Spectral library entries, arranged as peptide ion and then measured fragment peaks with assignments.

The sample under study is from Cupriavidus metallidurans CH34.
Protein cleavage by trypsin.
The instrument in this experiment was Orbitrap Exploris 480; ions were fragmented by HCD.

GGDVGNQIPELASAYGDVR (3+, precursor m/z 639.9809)
155.081 13
155.118 9
158.093 19 y1-NH3
159.076 20 internal-AS
159.092 16
159.113 10
169.097 15
169.134 12
171.113 16
172.072 9 internal-GN
175.119 66 y1
183.077 9
183.149 39 internal-IP-CO
185.092 9
185.129 12 internal-LA
185.165 8
186.124 12
187.071 10
187.108 16
197.128 12
199.108 17 internal-PE-CO
199.180 12
200.104 17
200.139 26
204.134 14
211.144 11 internal-IP
212.104 14
215.139 12
223.108 20
227.103 42 internal-PE
230.077 22 b3
240.134 9
242.150 9 internal-QI
251.102 8
253.083 9
258.142 9
274.187 100 y2
298.102 10
300.128 10 internal-GNQ
301.150 17
315.130 10
325.187 12
326.172 17
328.199 11
340.188 16 internal-IPE
353.179 15
446.236 19 y4
609.298 45 y5
611.240 8 b7-NH3
622.367 16
628.267 10 b7
680.335 23 y6
694.341 12
724.322 12 b8-NH3
741.355 21 b8
767.367 49 y7
838.402 37 b9
921.480 9
950.428 9 b10-NH3
951.478 10
967.441 16 b10
1033.533 8
1080.542 11
1177.583 30 y11
How sure: near certain, 99%